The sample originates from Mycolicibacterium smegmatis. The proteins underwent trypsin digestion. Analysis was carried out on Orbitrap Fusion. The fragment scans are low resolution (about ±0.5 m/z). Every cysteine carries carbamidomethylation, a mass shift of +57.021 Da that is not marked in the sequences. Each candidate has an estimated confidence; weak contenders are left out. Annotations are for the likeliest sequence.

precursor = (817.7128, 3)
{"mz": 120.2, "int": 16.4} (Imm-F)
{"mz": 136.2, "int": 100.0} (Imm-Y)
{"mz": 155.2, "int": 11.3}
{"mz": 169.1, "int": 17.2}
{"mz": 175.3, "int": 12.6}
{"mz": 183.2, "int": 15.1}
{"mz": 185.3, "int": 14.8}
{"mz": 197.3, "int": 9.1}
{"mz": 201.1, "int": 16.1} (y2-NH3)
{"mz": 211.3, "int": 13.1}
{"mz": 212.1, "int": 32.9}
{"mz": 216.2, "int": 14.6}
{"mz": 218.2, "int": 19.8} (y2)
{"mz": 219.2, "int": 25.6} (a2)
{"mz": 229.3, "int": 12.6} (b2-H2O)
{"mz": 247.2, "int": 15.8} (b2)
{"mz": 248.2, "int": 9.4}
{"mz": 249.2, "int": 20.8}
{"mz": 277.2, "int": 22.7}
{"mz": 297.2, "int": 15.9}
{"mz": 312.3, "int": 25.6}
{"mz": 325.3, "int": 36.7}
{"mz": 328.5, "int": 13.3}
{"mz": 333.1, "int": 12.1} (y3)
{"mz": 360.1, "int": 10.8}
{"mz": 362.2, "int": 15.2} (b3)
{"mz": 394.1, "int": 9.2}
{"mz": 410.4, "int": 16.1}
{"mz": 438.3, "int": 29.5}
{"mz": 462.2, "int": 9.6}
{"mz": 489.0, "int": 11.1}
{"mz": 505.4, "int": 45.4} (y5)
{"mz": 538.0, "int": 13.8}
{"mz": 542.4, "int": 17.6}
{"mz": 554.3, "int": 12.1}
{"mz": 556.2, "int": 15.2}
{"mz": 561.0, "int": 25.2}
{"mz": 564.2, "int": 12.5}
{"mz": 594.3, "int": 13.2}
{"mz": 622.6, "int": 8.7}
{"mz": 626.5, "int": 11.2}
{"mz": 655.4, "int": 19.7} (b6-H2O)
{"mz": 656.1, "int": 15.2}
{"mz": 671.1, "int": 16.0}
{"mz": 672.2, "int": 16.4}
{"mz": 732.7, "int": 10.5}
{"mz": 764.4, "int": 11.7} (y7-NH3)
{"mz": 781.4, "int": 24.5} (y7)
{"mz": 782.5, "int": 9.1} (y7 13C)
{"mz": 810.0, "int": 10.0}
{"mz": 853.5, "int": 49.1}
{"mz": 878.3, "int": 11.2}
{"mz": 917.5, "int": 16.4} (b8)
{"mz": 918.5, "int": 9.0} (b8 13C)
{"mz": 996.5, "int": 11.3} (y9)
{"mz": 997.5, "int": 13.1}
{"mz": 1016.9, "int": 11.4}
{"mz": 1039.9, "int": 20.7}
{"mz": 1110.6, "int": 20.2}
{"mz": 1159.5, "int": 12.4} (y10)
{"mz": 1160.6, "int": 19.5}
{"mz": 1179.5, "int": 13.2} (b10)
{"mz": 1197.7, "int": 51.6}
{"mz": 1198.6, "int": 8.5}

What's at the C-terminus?
K, lysine.

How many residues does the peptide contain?
The peptide has 21 residues.

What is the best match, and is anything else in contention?
FVDPVDDEVYLYSQFETADAK, probability 99%

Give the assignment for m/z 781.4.
At m/z 781.4: y7, corresponding to the last 7 residues (FETADAK), charge 1+.

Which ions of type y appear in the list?
y2, y3, y5, y7, y9 and y10.

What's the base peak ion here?
m/z 136.2, ion Imm-Y, the immonium ion of tyrosine.

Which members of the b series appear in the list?
b2, b3, b8 and b10.